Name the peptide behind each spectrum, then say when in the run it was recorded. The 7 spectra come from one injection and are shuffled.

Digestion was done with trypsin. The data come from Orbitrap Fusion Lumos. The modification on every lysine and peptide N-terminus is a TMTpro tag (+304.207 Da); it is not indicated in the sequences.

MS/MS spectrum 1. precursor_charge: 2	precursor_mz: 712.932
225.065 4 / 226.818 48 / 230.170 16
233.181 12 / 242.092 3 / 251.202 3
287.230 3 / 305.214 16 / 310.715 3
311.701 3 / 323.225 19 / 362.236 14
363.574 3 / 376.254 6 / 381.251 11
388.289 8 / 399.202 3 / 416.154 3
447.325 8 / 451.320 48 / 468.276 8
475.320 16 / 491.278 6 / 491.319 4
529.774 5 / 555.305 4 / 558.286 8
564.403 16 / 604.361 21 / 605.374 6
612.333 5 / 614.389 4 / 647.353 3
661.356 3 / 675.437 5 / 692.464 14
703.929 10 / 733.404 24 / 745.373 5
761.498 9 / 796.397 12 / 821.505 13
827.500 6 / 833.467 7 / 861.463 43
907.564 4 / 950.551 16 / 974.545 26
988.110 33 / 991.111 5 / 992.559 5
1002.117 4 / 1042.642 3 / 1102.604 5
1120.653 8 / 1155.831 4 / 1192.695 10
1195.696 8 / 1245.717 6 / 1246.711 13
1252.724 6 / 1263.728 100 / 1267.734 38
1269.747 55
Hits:
1) GIQ(deam)EQLK [99%]
Marked peaks: y1 (451.320), y2 (564.403), y3 (692.464), y4 (821.505), y5 (950.551), b1 (362.236), b2 (475.320), b3 (604.361), b4 (733.404), b5 (861.463), b6 (974.545), y3-NH3 (675.437), a2 (447.325), a5 (833.467), parent-H2O++ (703.929), tag ion (305.214)
RT: 55.4 min

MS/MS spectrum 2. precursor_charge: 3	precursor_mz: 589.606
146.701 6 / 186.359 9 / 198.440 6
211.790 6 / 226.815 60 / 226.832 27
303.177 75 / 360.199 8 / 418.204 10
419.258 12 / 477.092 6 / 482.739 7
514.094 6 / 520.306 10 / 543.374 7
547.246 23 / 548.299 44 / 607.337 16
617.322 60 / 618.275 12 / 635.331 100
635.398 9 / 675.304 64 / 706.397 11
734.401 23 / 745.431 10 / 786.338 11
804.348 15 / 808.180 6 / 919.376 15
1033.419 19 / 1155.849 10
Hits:
1) GGESVNDQ(deam)GAEDQR [99%]
Marked peaks: y2 (303.177), y3 (418.204), y4 (547.246), y6 (675.304), y7 (804.348), y8 (919.376), y9 (1033.419), b2 (419.258), b3 (548.299), b4 (635.331), b5 (734.401), y7-H2O (786.338), b4-H2O (617.322), a3 (520.306), a4 (607.337)
RT: 28.1 min

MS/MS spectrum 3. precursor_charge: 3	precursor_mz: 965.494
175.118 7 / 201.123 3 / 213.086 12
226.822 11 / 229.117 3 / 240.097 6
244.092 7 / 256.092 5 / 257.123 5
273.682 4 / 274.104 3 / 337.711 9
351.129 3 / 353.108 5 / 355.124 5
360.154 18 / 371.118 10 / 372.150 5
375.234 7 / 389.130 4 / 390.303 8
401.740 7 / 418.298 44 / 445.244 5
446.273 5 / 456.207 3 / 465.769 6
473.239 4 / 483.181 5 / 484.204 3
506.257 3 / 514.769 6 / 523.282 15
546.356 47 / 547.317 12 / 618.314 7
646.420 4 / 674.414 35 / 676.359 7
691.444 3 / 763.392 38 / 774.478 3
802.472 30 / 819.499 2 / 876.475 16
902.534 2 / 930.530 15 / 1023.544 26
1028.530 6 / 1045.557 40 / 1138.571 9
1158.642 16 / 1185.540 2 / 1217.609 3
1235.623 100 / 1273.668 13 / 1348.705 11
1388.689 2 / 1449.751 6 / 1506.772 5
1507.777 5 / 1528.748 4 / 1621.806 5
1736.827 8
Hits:
1) IQQQQDIDN(deam)GTLPDFISETASIR [99%]
Marked peaks: y1 (175.118), y3 (375.234), y4 (446.273), y5 (547.317), y6 (676.359), y7 (763.392), y8 (876.475), y9 (1023.544), y10 (1138.571), y11 (1235.623), y11++ (618.314), y12 (1348.705), y13 (1449.751), y14 (1506.772), y15 (1621.806), y16 (1736.827), b1 (418.298), b2 (546.356), b3 (674.414), b4 (802.472), b5 (930.530), b6 (1045.557), b7 (1158.642), b8 (1273.668), b9 (1388.689), y11-H2O (1217.609), b6-NH3 (1028.530), b11-H2O (1528.748), a1 (390.303), a3 (646.420), a4 (774.478), a5 (902.534), int. IS (201.123), int. PD (213.086), int. DI (229.117), int. QD (244.092), int. N(deam)GT-H2O (256.092), int. QQ (257.123), int. N(deam)GT (274.104), int. PDF (360.154), int. QQD (372.150), int. DN(deam)GT (389.130), int. LPDF (473.239), y14 13C (1507.777)
RT: 84.1 min

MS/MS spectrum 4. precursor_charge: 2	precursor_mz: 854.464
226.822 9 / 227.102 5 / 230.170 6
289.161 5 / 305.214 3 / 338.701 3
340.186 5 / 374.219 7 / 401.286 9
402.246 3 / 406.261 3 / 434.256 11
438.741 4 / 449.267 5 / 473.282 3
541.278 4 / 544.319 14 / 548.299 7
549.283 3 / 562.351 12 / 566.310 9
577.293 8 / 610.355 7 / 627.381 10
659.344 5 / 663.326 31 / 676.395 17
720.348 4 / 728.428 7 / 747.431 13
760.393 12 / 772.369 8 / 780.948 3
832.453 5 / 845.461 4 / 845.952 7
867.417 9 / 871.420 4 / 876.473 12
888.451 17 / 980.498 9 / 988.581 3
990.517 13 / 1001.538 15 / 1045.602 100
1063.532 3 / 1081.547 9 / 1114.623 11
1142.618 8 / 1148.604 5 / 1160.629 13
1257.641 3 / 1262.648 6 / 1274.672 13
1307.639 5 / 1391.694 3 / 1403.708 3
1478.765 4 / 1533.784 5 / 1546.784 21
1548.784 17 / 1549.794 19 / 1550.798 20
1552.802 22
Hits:
1) ENN(deam)GFITPEIIR [99%]
Marked peaks: y3 (401.286), y5 (627.381), y6 (728.428), y8 (988.581), y9 (1045.602), y10 (1160.629), y11 (1274.672), b1 (434.256), b2 (548.299), b3 (663.326), b4 (720.348), b5 (867.417), b6 (980.498), b7 (1081.547), b9 (1307.639), y5-NH3 (610.355), y10-H2O (1142.618), y11-NH3 (1257.641), b7-H2O (1063.532), b10-NH3 (1403.708), a1 (406.261), parent-H2O++ (845.461), parent-NH3++ (845.952), int. PE (227.102), int. PEI (340.186), tag ion (305.214)
RT: 73.4 min

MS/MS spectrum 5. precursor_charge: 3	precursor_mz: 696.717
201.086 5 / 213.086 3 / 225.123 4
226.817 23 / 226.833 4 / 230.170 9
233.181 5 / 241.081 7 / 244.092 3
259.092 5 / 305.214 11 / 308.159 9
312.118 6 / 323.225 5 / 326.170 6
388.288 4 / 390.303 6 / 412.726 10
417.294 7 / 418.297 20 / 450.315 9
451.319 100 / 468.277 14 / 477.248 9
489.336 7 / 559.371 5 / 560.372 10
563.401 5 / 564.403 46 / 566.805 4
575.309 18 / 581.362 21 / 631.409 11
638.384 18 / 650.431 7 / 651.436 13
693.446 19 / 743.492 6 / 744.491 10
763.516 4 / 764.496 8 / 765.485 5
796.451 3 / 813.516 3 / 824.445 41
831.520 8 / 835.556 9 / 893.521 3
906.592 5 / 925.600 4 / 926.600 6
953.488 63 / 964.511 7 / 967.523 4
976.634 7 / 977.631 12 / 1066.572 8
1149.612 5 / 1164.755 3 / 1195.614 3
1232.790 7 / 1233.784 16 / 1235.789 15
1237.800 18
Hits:
1) YLGGEELT(fo)EAEIK [90%]
Marked peaks: y1 (451.319), y2 (564.403), y3 (693.446), y5 (893.521), b1 (468.277), b2 (581.362), b3 (638.384), b5 (824.445), b6 (953.488), b7 (1066.572), b8 (1195.614), a5 (796.451), int. EA (201.086), int. EE-H2O (241.081), int. GGE (244.092), int. EE (259.092), tag ion (305.214)
RT: 76.1 min

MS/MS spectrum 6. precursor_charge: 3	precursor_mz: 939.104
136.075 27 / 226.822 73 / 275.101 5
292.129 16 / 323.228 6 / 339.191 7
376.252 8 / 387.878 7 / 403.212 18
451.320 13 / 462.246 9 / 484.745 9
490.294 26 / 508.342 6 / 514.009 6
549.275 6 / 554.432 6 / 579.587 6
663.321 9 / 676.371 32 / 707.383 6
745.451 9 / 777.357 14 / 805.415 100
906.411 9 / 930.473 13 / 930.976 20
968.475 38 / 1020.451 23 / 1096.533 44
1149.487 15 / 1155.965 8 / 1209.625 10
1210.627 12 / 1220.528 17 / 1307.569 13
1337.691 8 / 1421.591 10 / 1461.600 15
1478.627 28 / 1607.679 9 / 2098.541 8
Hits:
1) GQWEYQIQGNSAENENNSWTR [99%]
Marked peaks: y3 (462.246), y4 (549.275), y5 (663.321), y6 (777.357), y7 (906.411), y8 (1020.451), y9 (1149.487), y10 (1220.528), y11 (1307.569), y12 (1421.591), y13 (1478.627), b2 (490.294), b3 (676.371), b4 (805.415), b5 (968.475), b6 (1096.533), b7 (1209.625), b8 (1337.691), y13-NH3 (1461.600), int. YQ (292.129), Y immonium (136.075), b7 13C (1210.627)
RT: 63.1 min

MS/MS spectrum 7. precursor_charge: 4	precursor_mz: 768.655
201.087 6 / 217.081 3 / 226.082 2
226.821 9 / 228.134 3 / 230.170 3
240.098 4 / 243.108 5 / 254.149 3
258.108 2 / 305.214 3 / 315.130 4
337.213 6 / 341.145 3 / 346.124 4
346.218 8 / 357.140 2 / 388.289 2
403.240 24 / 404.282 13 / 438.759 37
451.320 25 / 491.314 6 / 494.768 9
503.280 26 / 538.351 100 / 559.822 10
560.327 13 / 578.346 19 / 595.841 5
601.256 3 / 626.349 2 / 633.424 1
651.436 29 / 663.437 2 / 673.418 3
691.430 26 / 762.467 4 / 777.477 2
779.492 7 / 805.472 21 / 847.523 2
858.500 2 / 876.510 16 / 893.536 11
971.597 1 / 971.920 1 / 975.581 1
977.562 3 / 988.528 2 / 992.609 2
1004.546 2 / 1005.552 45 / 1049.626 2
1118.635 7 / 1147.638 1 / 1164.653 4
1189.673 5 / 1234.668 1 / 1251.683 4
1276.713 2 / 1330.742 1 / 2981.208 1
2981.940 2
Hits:
1) VSSLNAEIASASEEQSN(deam)GVNQISK [98%]
Marked peaks: y1 (451.320), y2 (538.351), y3 (651.436), y4 (779.492), y5 (893.536), y6 (992.609), y7 (1049.626), y8 (1164.653), y9 (1251.683), y9++ (626.349), b1 (404.282), b2 (491.314), b3 (578.346), b4 (691.430), b5 (805.472), b6 (876.510), b7 (1005.552), b8 (1118.635), b9 (1189.673), b10 (1276.713), y3-H2O (633.424), y4-NH3 (762.467), y5-NH3++ (438.759), y6-NH3 (975.581), y9-NH3 (1234.668), b4-H2O (673.418), b6-H2O (858.500), b7-NH3 (988.528), a4 (663.437), a5 (777.477), a7 (977.562), int. AE (201.087), int. SE (217.081), int. LN (228.134), int. EQ-H2O (240.098), int. NQ (243.108), int. EQ (258.108), int. NAE (315.130), int. SEE (346.124), tag ion (305.214)
RT: 70.0 min